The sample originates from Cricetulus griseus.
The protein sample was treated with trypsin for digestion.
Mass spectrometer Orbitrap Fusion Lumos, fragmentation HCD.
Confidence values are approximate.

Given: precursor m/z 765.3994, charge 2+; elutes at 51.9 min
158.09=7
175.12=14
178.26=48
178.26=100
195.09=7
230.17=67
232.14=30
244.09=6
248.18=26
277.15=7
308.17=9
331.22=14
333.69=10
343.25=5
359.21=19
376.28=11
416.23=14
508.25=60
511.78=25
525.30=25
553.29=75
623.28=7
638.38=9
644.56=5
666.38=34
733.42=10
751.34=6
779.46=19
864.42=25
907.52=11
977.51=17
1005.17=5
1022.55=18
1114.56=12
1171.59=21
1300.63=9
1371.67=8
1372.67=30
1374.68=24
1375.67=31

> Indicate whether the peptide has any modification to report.
Yes, this peptide carries a TMT 6/10/11-plex tag on the N-terminus.

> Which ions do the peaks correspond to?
{"175.12": "y1", "232.14": "y2", "508.25": "y4", "623.28": "y5", "751.34": "y6", "864.42": "y7", "977.51": "y8", "1114.56": "y9", "1171.59": "y10", "359.21": "b1", "416.23": "b2", "553.29": "b3", "666.38": "b4", "779.46": "b5", "907.52": "b6", "1022.55": "b7", "511.78": "b7^2", "158.09": "y1-NH3", "331.22": "a1", "525.30": "a3", "638.38": "a4", "195.09": "GH internal", "244.09": "QD internal", "308.17": "GHI internal", "230.17": "whole tag"}

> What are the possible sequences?
[TMT6plex]-EGHILQDFEGR, 99%

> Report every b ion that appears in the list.
b1, b2, b3, b4, b5, b6 and b7.

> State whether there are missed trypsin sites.
Count: 0.

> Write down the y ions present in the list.
y1, y2, y4, y5, y6, y7, y8, y9 and y10.

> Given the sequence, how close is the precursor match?
We calculate m/z 765.3991, so the error is +0.4 ppm.